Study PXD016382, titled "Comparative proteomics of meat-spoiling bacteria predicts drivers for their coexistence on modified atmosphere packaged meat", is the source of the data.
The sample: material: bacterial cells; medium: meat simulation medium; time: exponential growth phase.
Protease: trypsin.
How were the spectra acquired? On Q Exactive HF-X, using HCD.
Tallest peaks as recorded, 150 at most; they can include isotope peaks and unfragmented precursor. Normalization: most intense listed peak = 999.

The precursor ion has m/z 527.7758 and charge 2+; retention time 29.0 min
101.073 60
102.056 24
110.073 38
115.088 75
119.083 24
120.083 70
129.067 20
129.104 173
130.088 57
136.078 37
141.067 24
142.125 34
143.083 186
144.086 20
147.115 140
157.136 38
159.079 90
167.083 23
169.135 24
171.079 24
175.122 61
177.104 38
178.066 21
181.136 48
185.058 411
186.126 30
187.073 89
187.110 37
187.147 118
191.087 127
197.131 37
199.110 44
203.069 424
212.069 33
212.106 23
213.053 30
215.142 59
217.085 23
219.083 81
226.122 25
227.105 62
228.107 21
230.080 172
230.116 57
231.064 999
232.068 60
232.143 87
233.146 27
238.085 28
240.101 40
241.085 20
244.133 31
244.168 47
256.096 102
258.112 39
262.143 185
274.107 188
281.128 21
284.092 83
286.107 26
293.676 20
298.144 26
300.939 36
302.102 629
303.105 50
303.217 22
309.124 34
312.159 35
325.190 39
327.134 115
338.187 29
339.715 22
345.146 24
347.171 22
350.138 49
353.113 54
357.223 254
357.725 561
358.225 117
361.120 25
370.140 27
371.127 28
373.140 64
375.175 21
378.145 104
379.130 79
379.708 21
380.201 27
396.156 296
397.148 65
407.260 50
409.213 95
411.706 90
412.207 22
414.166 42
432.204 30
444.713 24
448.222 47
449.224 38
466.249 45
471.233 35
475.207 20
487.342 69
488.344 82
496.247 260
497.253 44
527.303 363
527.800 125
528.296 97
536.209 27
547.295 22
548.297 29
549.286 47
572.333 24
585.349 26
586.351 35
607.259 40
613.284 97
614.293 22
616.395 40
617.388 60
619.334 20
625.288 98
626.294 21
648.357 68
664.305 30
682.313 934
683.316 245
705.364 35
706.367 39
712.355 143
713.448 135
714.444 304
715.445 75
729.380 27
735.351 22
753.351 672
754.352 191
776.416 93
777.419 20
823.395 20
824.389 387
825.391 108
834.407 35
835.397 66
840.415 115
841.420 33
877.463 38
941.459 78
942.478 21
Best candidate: ITQVM(ox)QYR
Posterior probability: 0.90
PTMs: oxidation on M5 | Elemental formula: C45H75N13O14S | Precursor mass error: +8.8 ppm | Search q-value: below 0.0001 | Residues whose order the peaks leave open: none
Fragment assignments: imm. Q 101.07, imm. Y 136.08, y1 175.12, a2 187.15, b2-18 197.13, b2 215.14, b3-18 325.19, y2 338.19, y3 466.25, y7^2 471.23, y4-64 549.29, y4 613.28, y4 M+1 614.29, y5-64 648.36, y5 712.36, y6-64 776.42, y6-64 M+1 777.42, y6-17 823.40, y6 840.42, y6 M+1 841.42, y7-64 877.46, y7 941.46